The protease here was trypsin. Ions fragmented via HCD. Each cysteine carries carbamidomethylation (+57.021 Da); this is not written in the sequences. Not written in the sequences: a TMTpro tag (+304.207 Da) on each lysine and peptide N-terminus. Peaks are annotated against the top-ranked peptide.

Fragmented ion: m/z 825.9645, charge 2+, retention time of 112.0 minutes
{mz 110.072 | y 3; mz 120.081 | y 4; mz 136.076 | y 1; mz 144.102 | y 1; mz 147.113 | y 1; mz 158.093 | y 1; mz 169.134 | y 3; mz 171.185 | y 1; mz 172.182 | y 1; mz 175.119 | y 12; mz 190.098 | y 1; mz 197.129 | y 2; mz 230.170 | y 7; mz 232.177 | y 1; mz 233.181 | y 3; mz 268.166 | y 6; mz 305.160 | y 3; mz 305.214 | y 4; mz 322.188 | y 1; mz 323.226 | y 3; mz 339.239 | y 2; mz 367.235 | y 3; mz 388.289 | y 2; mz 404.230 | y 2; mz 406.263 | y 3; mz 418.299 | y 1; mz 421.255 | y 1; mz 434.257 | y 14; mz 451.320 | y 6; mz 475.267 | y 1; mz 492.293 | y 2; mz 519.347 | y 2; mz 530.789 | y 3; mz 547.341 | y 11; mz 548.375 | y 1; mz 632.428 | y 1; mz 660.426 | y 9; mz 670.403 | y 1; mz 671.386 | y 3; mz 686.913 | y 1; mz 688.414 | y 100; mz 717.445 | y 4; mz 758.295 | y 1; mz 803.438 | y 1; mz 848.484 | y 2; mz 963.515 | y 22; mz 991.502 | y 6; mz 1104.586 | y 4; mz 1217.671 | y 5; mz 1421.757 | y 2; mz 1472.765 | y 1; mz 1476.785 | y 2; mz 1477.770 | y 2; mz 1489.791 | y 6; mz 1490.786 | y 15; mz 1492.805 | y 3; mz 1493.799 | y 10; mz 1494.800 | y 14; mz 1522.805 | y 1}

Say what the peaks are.
imm(F) 120.081
y1-NH3 158.093
internal PV-CO 169.134
y1 175.119
internal PV 197.129
internal PVA 268.166
y2-NH3 305.160
whole tag 305.214
y2 322.188
internal PVAV 367.235
y3-NH3 404.230
a1 406.263
y3 421.255
b1 434.257
y4-NH3 475.267
y4 492.293
a2 519.347
b2 547.341
a3 632.428
b3 660.426
y6-NH3 671.386
y6 688.414
b4 717.445
y7 803.438
b5 848.484
b6 963.515
y9 991.502
y10 1104.586
y11 1217.671

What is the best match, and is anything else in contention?
ELIGMDPVAVFR
ID confidence: 99%

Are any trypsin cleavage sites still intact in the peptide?
Zero missed sites.

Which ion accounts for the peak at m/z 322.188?
m/z 322.188: y2, the last 2 residues (FR), charge 1+.